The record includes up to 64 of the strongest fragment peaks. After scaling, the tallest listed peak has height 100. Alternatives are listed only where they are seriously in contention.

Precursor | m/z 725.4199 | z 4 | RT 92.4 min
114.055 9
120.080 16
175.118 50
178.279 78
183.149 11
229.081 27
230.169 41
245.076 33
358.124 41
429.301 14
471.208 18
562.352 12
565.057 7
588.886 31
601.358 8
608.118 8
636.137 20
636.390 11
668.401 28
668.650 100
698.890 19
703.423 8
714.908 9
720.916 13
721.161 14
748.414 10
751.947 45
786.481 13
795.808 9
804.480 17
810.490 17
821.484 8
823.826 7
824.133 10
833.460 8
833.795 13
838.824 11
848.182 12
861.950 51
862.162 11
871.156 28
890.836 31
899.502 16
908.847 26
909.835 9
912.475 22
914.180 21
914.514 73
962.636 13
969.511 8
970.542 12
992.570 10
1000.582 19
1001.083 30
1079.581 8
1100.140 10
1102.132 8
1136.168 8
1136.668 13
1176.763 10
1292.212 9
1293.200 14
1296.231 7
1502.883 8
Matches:
  [Acetyl]-ADEIAK[TMT6plex]AQAARPGGDTIFGK[TMT6plex]IIR (0.99)
Mods: acetylation on the N-terminus, a TMT 6/10/11-plex tag on K6 and a TMT 6/10/11-plex tag on K20 | Theoretical neutral mass: 2897.6493 Da | Precursor error: +0.4 ppm | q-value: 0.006 | Precursor neutral mass: 2897.650 Da | Order not shown by the fragments: Q8-R11, G13-D15, F18-K20
Ions assigned:
- y1 +R, 175.118
- y6, 962.636
- y8 +TI, 1176.763
- y8^2+, 588.886
- y11^2+ +GGD, 703.423
- y12 +P, 1502.883
- y12^2+, 751.947
- y17^2+, 1000.582
- y18^3+ +K[TMT6plex], 786.481
- y20^4+ +IA, 636.137
- y21^4+ +E, 668.401
- b1 +[Acetyl]-A, 114.055
- b2 +D, 229.081
- b3 +E, 358.124
- b4 +I, 471.208
- b6 +AK[TMT6plex], 899.502
- b7 +A, 970.542
- b11^2+, 698.890
- b15^2+, 861.950
- b16^2+ +T, 912.475
- b20^3+, 833.460
- b21^3+ +I, 871.156
- b22^3+ +I, 908.847
- y13-NH3^2+, 821.484
- precursor-H2O^4+, 720.916
- precursor-NH3^4+, 721.161
- int. DE, 245.076
- int. AK[TMT6plex], 429.301
- int. FGK[TMT6plex], 562.352
- imm(F), 120.080
- tag ion, 230.169
- y20^4+ isotope, 636.390
- b20^3+ isotope, 833.795
- y17^2+ isotope, 1001.083

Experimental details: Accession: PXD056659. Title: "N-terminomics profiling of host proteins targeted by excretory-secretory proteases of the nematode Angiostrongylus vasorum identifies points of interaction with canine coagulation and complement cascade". Organisms in this study: Canis lupus familiaris and Angiostrongylus vasorum. Conditions of this sample: material: serum; health: healthy; tmt channels: Angiostrongylus vasorum ESP-treated and PBS control, 5 dogs each; extract: post-polymer N-terminal peptides (TAILS). Protease: trypsin. How were the spectra acquired? On Orbitrap Fusion Lumos, using HCD.